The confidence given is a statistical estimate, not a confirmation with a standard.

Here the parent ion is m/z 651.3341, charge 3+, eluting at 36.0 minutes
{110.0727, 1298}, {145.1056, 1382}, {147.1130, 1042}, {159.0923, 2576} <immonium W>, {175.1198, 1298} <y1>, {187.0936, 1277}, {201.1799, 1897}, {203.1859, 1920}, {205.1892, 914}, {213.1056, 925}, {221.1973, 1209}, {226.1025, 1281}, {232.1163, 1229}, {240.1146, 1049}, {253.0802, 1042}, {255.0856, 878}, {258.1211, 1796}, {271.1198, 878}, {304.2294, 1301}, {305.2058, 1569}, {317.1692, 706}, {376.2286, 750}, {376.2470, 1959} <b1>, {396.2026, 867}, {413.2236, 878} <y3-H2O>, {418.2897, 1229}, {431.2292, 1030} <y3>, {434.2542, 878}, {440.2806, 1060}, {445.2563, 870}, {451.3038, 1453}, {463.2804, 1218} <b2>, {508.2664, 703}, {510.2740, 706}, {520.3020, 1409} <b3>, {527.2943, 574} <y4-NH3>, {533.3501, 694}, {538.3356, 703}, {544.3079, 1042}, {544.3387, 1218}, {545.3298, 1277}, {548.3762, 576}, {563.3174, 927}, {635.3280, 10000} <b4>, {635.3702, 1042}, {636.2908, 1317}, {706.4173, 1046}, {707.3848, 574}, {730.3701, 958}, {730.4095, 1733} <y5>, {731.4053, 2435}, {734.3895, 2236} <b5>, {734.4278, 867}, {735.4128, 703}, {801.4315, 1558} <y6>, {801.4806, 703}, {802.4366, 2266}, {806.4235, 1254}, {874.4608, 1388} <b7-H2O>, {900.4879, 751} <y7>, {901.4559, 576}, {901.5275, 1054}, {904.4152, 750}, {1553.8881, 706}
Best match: [iTRAQ8plex]-ASGDVASC[Carbamidomethyl]VAWLQQR 99%
Modified residues: an iTRAQ 8-plex tag on the N-terminus and carbamidomethylation on C8
Error: -4.3 ppm
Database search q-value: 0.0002
Protein match: Spermatogenesis associated 2-like (Spata2L, A0ABK0M6R4)
Protein's organism: Rattus norvegicus
Measured neutral mass: 1950.980 Da
Residues the ladder does not order: A6-C8, W11-L12

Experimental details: This one is from Rattus norvegicus. Cleaved with trypsin. The peptides were measured on TripleTOF 5600.